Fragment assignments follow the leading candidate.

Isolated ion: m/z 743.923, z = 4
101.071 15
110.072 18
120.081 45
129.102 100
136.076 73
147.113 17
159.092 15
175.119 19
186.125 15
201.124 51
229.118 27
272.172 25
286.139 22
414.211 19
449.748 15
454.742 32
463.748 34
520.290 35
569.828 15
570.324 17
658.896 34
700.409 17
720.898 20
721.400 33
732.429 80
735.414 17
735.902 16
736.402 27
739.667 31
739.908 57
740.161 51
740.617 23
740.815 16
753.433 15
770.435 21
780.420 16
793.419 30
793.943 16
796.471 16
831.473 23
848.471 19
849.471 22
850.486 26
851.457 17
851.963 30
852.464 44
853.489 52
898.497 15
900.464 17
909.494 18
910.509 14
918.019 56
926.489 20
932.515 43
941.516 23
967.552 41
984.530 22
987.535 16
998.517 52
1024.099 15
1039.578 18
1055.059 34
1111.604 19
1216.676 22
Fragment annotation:
175.119: y1 +R
658.896: y13^2+
732.429: y14^2+ +F
796.471: y15^2+ +K
853.489: y16^2+ +N
918.019: y17^2+ +E
967.552: y18^2+ +V
1024.099: y19^2+ +L
414.211: b7^2+
926.489: b8 +V
463.748: b8^2+
1039.578: b9 +L
520.290: b9^2+
569.828: b10^2+ +V
909.494: y17-17^2+
454.742: b8-18^2+
898.497: a8
739.667: parent-17^4+
110.072: imm H
120.081: imm F
Peptide: MTRHTISVLVENKFGVLARIAGLFSGR
How sure: fairly high, 90%
Mods: none
Formula: C133H222N40O35S
Calculated mass: 2971.6542 Da
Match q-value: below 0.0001
From protein: Acetolactate synthase small subunit (Amuc_0809, B2UQA7)
Taxon: Akkermansia muciniphila
Stretches of unproven order: M1-S7, G15-G26

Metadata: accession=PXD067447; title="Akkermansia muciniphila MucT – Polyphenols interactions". Taxon: Akkermansia muciniphila ATCC BAA-835. The sample: strain: MucT (ATCC BAA-835); material: cells; medium: basal medium; treatment: vehicle control; time: 12 h. Proteolytic enzyme: trypsin. Setup: Orbitrap Exploris 480, HCD.